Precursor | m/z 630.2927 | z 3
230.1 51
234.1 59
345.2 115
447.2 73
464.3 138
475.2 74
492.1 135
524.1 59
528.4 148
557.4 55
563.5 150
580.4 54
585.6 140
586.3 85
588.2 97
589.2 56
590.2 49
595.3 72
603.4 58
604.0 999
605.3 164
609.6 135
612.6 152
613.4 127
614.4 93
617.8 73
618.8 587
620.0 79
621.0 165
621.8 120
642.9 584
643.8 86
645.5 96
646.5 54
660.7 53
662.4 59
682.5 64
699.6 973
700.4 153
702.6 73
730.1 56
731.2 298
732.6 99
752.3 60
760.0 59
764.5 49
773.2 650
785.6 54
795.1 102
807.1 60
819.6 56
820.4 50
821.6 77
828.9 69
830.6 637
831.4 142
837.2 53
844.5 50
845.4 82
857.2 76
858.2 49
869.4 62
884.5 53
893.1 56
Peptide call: DNDFLNDGASIHIGADSK
Match probability: 99%
Modified residues: none | Calculated monoisotopic mass: 1887.8599 Da
Ions assigned:
230.1  b2
234.1  y2
345.2  b3
464.3  y9(2+)
475.2  b4-17
492.1  b4
528.4  y11(2+)
588.2  b5-17
605.3  b5
642.9  y13(2+)
699.6  y14(2+)
773.2  y15(2+)
830.6  y16(2+)

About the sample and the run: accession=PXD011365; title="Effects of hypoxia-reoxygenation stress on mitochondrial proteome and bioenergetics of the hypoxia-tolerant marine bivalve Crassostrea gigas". The sample derives from Magallana gigas. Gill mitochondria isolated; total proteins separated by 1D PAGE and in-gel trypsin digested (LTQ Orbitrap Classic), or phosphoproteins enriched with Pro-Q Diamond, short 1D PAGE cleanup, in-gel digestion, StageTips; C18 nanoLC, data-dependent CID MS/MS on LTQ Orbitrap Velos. Experimental condition: material: gill mitochondria; extract: phosphoprotein-enriched mitochondrial proteins. Proteolysis: trypsin. Low-resolution MS/MS; allow 0.5 m/z on fragment masses.